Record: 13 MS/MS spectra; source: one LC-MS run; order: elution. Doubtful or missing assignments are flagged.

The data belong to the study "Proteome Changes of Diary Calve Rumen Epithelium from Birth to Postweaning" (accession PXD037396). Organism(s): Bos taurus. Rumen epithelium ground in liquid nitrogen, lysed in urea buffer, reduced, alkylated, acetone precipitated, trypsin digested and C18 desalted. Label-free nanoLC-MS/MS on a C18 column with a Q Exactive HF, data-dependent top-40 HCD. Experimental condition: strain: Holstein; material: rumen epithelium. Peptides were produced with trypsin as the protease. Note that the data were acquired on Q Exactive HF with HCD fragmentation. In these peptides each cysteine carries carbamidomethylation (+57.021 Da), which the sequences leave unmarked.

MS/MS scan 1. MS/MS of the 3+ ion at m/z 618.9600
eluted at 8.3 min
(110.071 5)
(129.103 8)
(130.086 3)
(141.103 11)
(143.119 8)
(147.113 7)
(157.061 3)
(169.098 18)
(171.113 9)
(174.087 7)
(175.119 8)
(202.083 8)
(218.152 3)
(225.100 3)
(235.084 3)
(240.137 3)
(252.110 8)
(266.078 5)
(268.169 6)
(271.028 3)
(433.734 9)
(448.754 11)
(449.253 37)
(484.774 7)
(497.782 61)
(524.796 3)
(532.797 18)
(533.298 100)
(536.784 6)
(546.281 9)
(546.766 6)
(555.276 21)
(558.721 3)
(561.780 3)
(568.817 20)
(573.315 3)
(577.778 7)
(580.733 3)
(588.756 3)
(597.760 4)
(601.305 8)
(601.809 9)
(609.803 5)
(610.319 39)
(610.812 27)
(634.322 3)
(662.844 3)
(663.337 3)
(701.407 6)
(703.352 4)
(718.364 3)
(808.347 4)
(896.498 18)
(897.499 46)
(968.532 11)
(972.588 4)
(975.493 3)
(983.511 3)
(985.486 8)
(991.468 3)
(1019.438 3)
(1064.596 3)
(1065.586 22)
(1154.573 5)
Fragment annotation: 147.11 is y1 +K; 1154.57 is y13; 577.78 is y13++; 634.32 is y14++ +L; 662.84 is y15++ +G; 202.08 is b2 +NS; 129.10 is y1-H2O; 130.09 is y1-NH3; 718.36 is y16-NH3++; 174.09 is a2; 110.07 is immonium H
Call: NSGSGQGLGGGPGSHTATANK
Conf.: highly likely, 90%
Calculated mass: 1853.8616 Da | Intensity explained: 8% | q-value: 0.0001

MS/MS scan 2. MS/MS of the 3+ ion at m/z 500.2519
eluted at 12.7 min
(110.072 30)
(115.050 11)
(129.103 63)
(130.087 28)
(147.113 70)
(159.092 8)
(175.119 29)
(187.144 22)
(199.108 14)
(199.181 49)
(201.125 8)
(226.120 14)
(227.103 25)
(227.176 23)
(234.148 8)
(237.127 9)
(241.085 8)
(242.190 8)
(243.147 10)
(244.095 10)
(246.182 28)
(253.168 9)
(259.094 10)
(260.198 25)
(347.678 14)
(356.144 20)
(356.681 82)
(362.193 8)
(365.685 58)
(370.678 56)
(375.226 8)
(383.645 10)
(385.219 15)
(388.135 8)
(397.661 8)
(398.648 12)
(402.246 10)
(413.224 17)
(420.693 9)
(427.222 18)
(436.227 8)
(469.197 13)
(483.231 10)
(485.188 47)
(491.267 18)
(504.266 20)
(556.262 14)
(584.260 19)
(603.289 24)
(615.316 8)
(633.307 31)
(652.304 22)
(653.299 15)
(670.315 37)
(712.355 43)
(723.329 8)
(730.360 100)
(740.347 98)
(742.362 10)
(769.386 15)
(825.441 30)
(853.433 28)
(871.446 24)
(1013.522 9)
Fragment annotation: 147.11 is y1 +K; 246.18 is y2 +V; 375.23 is y3 +E; 504.27 is y4 +E; 633.31 is y5 +E; 730.36 is y6 +P; 365.69 is y6++; 1013.52 is y9 +PSV; 115.05 is b2 +GG; 244.10 is b3 +E; 670.32 is b7; 769.39 is b8 +V; 129.10 is y1-H2O; 130.09 is y1-NH3; 712.36 is y6-H2O; 356.68 is y6-H2O++; 469.20 is b5-NH3; 652.30 is b7-H2O; 653.30 is b7-NH3; 356.14 is PEE internal; 388.14 is EEE internal; 485.19 is PEEE internal; 584.26 is PEEEV internal
Call: GGENKPSVPEEEVK
Conf.: almost certain, 99%
Calculated mass: 1497.7311 Da | Intensity explained: 50% | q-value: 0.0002

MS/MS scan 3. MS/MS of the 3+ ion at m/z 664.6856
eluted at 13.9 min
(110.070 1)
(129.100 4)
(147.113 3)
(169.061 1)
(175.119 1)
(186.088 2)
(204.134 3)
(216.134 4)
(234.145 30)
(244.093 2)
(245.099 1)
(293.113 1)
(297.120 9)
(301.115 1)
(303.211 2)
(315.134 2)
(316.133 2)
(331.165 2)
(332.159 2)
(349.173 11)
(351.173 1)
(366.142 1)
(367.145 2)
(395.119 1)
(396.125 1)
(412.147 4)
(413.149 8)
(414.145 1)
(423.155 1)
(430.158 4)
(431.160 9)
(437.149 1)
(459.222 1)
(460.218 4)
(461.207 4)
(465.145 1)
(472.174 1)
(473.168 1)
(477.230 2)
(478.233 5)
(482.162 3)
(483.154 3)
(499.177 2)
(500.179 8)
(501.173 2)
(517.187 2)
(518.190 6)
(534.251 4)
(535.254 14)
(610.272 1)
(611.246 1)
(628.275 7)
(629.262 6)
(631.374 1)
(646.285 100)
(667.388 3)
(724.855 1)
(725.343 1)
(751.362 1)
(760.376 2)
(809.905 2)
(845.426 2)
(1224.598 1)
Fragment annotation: 147.11 is y1 +K; 204.13 is y2 +G; 631.37 is y7; 667.39 is b7; 1224.60 is b13; 724.86 is b15++ +HS; 760.38 is b16++ +A; 809.91 is b17++ +V; 845.43 is b18++ +A; 129.10 is y1-H2O; 175.12 is b3-H2O++; 751.36 is b16-H2O++; 110.07 is immonium H
Call: LRPTGAAPTGCAAHSAVAVGK
Conf.: highly likely, 90%
Calculated mass: 1991.0371 Da | Intensity explained: 8% | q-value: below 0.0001

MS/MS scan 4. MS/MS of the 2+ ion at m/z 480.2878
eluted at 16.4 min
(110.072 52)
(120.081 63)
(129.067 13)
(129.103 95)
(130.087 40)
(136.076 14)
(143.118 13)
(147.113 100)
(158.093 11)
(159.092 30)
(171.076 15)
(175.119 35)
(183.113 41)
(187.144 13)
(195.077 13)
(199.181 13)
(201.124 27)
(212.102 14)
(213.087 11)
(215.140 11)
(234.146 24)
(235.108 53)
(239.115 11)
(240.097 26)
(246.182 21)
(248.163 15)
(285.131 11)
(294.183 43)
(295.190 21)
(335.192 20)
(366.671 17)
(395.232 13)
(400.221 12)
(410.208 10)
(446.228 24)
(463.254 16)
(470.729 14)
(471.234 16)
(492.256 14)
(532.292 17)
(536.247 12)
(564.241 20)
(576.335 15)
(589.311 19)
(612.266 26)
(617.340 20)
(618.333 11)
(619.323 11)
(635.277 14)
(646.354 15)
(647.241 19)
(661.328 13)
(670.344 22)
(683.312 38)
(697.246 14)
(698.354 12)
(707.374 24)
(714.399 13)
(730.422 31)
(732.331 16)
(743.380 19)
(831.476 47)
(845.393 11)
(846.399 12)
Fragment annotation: 147.11 is y1 +K; 246.18 is y2 +V; 617.34 is y5 +NAW; 730.42 is y6 +I; 831.48 is y7 +T; 714.40 is b6; 129.10 is y1-H2O; 130.09 is y1-NH3; 400.22 is TINA internal; 471.23 is NAWV internal; 159.09 is immonium W
Call: KTINAWVK
Conf.: almost certain, 99%
Calculated mass: 958.5600 Da | Intensity explained: 29% | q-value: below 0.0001

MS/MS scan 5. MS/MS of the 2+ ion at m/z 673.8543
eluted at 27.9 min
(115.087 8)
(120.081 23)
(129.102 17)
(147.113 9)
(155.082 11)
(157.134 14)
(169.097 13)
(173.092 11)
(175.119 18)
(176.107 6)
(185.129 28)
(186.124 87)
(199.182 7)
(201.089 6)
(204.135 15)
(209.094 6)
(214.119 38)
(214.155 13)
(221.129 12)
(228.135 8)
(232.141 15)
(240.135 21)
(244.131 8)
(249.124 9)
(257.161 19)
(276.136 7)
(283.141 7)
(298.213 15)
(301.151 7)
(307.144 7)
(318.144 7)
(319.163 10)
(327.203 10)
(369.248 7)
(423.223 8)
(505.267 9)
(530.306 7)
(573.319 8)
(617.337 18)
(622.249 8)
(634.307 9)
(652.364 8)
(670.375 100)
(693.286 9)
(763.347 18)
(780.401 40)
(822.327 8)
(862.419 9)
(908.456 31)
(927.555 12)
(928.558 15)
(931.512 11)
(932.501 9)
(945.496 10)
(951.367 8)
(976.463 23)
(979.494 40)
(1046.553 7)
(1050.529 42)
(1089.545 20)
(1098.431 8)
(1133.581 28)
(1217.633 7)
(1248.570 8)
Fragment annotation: 147.11 is y1 +K; 573.32 is y5; 670.38 is y6 +P; 945.50 is y8 +FQ; 1046.55 is y9 +T; 1133.58 is y10 +S; 214.12 is b2 +NV; 301.15 is b3 +S; 129.10 is y1-H2O; 652.36 is y6-H2O; 283.14 is b3-H2O; 186.12 is a2; 423.22 is PPEV internal; 120.08 is immonium F
Call: NVSTFQPPEVTK
Conf.: almost certain, 99%
Calculated mass: 1345.6878 Da | Intensity explained: 34% | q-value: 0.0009
Likely co-fragmented peptide: ALIAAQYSGAQVR [z=2] - 175.12 is y1; 185.13 is b2; 298.21 is b3; 369.25 is b4; 530.31 is y5; 617.34 is y6; 780.40 is y7; 908.46 is y8; 979.49 is y9; 1050.53 is y10

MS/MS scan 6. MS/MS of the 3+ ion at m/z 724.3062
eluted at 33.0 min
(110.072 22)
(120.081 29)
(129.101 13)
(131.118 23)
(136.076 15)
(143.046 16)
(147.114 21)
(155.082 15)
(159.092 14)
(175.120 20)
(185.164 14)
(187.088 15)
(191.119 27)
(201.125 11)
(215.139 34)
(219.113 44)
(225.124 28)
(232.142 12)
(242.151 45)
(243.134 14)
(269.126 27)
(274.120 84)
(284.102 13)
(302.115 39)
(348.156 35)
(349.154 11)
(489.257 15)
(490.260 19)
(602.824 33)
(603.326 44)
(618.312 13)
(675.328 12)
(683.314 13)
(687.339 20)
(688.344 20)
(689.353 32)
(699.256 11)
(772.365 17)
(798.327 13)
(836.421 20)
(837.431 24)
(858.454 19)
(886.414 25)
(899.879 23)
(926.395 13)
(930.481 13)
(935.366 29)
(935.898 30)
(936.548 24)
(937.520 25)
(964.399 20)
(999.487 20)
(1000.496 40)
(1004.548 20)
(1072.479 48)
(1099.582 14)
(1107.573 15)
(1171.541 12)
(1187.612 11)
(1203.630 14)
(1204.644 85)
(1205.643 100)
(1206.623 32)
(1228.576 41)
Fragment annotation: 175.12 is y1 +R; 232.14 is y2 +G; 489.26 is y4 +WA; 618.31 is y5 +E; 675.33 is y6 +G; 772.37 is y7 +P; 886.41 is y9 +GG; 1072.48 is y11 +GE; 1171.54 is y12 +V; 1228.58 is y13 +G; 683.31 is y14++ +H; 899.88 is y18++; 302.12 is b2 +DW; 926.40 is y19-H2O++; 284.10 is b2-H2O; 274.12 is a2; 269.13 is GGPG internal; 110.07 is immonium H; 159.09 is immonium W
Call: DWASECGHGVGEGGPGEWAGR
Conf.: almost certain, 99%
Calculated mass: 2169.8923 Da | Intensity explained: 28% | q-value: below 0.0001
Likely co-fragmented peptide: FAEVYFAQSQQK [z=2] - 147.11 is y1; 219.11 is b2; 348.16 is b3; 490.26 is y4; 836.42 is y7; 999.49 is y8

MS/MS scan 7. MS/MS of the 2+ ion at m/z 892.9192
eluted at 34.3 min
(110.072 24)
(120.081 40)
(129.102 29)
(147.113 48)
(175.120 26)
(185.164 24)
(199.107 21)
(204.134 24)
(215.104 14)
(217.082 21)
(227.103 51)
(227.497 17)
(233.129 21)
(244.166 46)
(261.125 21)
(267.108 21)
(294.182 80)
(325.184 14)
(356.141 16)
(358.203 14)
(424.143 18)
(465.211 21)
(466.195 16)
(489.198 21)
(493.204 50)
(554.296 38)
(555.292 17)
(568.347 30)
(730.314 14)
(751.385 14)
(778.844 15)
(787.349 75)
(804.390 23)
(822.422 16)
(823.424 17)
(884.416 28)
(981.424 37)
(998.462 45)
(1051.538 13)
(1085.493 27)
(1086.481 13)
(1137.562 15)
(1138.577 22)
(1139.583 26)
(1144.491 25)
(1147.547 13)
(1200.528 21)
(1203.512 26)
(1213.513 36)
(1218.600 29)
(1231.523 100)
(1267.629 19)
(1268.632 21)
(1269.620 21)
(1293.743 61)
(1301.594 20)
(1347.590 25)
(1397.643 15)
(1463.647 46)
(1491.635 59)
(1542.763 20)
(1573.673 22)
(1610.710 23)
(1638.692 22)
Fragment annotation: 147.11 is y1 +K; 294.18 is y2 +F; 554.30 is y4 +PY; 804.39 is y6 +YS; 1301.59 is y10; 981.42 is b9; 1144.49 is b10 +Y; 1231.52 is b11 +S; 1491.64 is b13 +PY; 1638.69 is b14 +F; 129.10 is y1-H2O; 466.20 is b5-H2O; 1213.51 is b11-H2O; 1463.65 is a13; 1610.71 is a14; 120.08 is immonium F
Call: (pyro)-QSPTSPERDYSPYFK
Conf.: highly likely, 90%
Calculated mass: 1783.8053 Da | Intensity explained: 36% | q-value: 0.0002

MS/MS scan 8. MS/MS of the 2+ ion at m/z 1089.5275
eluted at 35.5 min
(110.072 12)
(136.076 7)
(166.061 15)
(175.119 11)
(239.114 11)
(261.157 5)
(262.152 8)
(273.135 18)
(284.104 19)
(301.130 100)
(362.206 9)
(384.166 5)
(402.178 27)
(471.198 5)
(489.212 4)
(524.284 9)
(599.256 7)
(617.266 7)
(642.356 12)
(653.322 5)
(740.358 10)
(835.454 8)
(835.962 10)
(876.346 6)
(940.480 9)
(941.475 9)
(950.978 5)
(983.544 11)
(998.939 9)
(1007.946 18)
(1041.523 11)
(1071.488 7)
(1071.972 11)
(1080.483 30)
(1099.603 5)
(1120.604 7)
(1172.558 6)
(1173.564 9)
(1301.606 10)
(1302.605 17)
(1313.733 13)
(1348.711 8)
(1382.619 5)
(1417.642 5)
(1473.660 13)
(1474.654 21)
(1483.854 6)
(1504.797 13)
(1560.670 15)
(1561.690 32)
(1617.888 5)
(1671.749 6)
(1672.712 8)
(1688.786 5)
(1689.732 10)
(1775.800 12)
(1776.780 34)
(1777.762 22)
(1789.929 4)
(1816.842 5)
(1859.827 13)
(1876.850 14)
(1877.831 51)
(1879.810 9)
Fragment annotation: 261.16 is y2 +NK; 362.21 is y3 +T; 1099.60 is y9; 1313.73 is y11 +TL; 1483.85 is y13 +GI; 835.45 is y15++ +GE; 1382.62 is b12; 1816.84 is b16; 941.48 is y17-H2O++; 1007.95 is b18-NH3++; 110.07 is immonium H; 136.08 is immonium Y; 835.96 is y15++ 13C
Call: YDDDGEGITLFRPSHLTNK
Conf.: highly likely, 90%
Calculated mass: 2177.0389 Da | Intensity explained: 13% | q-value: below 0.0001

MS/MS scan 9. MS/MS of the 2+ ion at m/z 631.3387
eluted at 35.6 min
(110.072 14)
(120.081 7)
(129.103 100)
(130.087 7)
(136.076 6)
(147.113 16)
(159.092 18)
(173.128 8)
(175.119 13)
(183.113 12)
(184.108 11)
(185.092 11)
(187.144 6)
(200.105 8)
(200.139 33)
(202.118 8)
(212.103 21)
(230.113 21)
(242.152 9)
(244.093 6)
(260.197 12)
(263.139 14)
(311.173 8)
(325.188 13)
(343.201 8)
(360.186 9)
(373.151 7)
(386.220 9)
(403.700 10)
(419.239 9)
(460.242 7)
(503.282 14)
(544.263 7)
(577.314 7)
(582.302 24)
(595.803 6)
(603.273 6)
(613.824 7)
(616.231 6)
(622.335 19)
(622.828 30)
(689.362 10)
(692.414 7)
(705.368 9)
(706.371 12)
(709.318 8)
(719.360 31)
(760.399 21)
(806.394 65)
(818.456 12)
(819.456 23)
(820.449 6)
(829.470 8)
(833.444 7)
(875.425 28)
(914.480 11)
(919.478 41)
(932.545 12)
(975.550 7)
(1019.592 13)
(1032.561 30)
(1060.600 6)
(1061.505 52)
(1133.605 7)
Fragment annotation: 147.11 is y1 +K; 260.20 is y2 +L; 577.31 is y5 +TES; 1133.61 is y10; 244.09 is b2 +QD; 129.10 is y1-H2O; 130.09 is y1-NH3; 622.34 is precursor-H2O++; 622.83 is precursor-NH3++
Call: QDLAKETESLK
Conf.: highly likely, 90%
Calculated mass: 1260.6561 Da | Intensity explained: 21% | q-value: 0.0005

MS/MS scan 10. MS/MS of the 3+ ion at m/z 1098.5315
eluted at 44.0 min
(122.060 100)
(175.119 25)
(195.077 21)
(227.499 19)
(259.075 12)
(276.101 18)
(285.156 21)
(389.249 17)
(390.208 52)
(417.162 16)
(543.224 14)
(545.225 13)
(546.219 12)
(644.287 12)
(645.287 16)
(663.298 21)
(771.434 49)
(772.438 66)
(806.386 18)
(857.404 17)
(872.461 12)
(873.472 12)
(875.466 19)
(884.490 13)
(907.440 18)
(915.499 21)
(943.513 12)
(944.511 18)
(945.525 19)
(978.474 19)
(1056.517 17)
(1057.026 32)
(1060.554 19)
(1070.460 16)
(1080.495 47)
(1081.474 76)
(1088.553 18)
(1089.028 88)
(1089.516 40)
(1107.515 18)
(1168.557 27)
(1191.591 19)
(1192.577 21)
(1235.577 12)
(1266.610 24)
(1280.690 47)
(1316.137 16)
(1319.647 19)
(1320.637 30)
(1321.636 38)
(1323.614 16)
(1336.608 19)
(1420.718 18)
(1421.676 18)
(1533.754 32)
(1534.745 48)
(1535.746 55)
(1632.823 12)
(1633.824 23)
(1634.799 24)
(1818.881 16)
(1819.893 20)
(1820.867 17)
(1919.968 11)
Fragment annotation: 806.39 is y7; 907.44 is y8 +T; 978.47 is y9 +A; 1107.52 is y10 +E; 1235.58 is y11 +Q; 1336.61 is y12 +T; 1535.75 is y14 +AQ; 1168.56 is y21++; 1266.61 is y23++ +PV; 1316.14 is y24++ +V; 663.30 is b6; 1089.52 is y10-H2O; 1421.68 is y26-NH3++; 546.22 is b5-H2O; 645.29 is b6-H2O; 417.16 is SEAE internal
Call: FSEAEVVPVPVKDMETAQTQEATSEDSQLK
Conf.: highly likely, 90%
Calculated mass: 3292.5657 Da | Intensity explained: 21% | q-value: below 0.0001

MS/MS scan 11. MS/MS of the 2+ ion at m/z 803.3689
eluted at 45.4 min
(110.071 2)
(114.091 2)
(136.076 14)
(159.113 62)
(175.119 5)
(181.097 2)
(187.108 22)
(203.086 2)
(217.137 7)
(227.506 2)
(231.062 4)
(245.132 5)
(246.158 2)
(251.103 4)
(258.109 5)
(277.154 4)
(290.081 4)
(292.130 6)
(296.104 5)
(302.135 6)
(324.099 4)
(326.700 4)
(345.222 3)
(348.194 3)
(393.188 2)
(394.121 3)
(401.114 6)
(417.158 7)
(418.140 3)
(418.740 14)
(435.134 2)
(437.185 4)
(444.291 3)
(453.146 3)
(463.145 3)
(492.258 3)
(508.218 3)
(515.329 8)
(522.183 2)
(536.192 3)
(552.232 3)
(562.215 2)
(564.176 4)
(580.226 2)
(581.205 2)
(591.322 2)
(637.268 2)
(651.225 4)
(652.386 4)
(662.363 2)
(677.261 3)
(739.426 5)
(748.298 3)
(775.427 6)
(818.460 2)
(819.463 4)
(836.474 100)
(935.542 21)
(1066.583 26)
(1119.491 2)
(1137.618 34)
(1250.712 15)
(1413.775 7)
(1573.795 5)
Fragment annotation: 1119.49 is y9; 245.13 is b2 +ML; 217.14 is a2; 136.08 is immonium Y
Call: MLLEFTDTSYEEK
Conf.: about even, 60%
Likely co-fragmented peptide: SVDDYQECYLAMVPSHAVVAR [z=3] - 175.12 is y1; 187.11 is b2; 246.16 is y2; 302.14 is b3; 345.22 is y3; 417.16 is b4; 444.29 is y4; 515.33 is y5; 580.23 is b5; 652.39 is y6; 739.43 is y7; 836.47 is y8; 935.54 is y9; 1066.58 is y10; 1137.62 is y11; 1250.71 is y12; 1413.78 is y13; 1573.80 is y14

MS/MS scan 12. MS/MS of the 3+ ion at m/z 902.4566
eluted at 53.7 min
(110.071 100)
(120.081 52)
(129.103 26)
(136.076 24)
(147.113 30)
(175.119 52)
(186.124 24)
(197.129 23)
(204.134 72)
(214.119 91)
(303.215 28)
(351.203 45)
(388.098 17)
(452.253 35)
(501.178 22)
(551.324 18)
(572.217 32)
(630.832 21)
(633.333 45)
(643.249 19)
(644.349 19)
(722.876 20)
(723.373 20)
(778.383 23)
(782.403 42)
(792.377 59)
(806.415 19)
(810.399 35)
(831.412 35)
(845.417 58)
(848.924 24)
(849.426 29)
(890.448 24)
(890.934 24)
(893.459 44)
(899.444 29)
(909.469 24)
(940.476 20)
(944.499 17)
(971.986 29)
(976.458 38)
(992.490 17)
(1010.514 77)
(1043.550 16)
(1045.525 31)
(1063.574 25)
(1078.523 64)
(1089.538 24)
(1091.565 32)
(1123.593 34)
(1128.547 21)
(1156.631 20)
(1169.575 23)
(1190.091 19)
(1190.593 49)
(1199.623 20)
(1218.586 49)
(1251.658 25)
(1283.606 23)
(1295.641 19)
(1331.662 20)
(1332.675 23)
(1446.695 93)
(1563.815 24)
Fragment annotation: 175.12 is y1 +R; 831.41 is y6; 944.50 is y7 +I; 1091.57 is y8 +F; 1190.09 is y18++; 214.12 is b2 +VN; 186.12 is a2; 110.07 is immonium H; 120.08 is immonium F; 136.08 is immonium Y; 1190.59 is y18++ 13C
Call: VNLPYMQHYVQQIFIHENYIR
Conf.: highly likely, 90%
Calculated mass: 2704.3584 Da | Intensity explained: 23% | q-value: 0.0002

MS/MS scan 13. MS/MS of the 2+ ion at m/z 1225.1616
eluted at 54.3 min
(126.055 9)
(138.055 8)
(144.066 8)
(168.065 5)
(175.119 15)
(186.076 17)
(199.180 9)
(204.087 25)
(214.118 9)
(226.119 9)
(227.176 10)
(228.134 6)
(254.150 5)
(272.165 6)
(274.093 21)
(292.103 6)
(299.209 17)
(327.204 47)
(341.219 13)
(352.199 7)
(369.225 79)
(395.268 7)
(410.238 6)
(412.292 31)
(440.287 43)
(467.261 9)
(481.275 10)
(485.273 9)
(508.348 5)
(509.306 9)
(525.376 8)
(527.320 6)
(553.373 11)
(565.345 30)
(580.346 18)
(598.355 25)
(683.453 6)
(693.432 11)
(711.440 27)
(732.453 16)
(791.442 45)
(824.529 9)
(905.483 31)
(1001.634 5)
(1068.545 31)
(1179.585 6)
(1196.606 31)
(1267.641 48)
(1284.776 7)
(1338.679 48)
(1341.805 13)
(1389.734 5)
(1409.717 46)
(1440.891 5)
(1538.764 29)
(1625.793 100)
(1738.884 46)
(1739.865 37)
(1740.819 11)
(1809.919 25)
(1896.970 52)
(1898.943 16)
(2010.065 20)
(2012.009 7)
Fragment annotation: 175.12 is y1 +R; 369.23 is y3 +PP; 565.35 is y5 +PV; 791.44 is y7 +PE; 905.48 is y8 +N; 1068.55 is y9 +Y; 1196.61 is y10 +Q; 1267.64 is y11 +A; 1338.68 is y12 +A; 1409.72 is y13 +A; 1538.76 is y14 +E; 1625.79 is y15 +S; 1738.88 is y16 +I; 1809.92 is y17 +A; 227.18 is b2 +IL; 341.22 is b4 +GG; 440.29 is b5 +V; 553.37 is b6 +I; 711.44 is b8 +SA; 824.53 is b9 +I; 352.20 is y3-NH3; 1179.59 is y10-NH3; 693.43 is b8-H2O; 199.18 is a2; 412.29 is a5; 525.38 is a6; 214.12 is GGV internal; 228.13 is LGG internal; 327.20 is LGGV internal
Call: ILGGVISAISEAAAQYNPEPVPPR
Conf.: almost certain, 99%
Calculated mass: 2448.3013 Da | Intensity explained: 66% | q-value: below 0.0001